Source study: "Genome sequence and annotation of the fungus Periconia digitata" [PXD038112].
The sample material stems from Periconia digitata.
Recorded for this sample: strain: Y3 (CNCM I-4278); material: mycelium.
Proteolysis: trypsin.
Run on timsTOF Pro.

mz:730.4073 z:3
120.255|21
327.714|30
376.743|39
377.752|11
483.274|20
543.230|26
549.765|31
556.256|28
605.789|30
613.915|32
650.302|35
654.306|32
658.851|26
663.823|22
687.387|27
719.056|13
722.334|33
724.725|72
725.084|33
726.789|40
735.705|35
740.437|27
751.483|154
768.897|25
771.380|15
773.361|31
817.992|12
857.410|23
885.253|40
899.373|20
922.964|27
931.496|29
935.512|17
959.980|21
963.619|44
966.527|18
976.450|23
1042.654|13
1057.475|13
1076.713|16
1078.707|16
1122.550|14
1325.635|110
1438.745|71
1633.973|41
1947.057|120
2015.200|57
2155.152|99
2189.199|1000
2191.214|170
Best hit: ELGQQPGHEHLVLPPVLLGR 90%
Modified residues: none; Calculated monoisotopic mass: 2188.2117 Da; Precursor error: -5.3 ppm; Matched intensity: 60%; Bond coverage: 10 of 19; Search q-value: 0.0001; From protein: Peptidase M20 dimerisation domain-containing protein (PDIGIT_LOCUS6745, A0A9W4XUT8); Measured neutral mass: 2188.200 Da; Order not shown by the fragments: G3-Q5, P6-G7, H8-E9, P15-R20
Peaks accounted for: {"2189.199": "p", "751.483": "y7", "1947.057": "y18", "1325.635": "b12", "724.725": "p-NH3^3+", "1438.745": "b13", "963.619": "y9", "1633.973": "y15", "327.714": "y6^2+", "687.387": "y19^3+", "740.437": "y13^2+", "976.450": "b9", "1076.713": "y10"}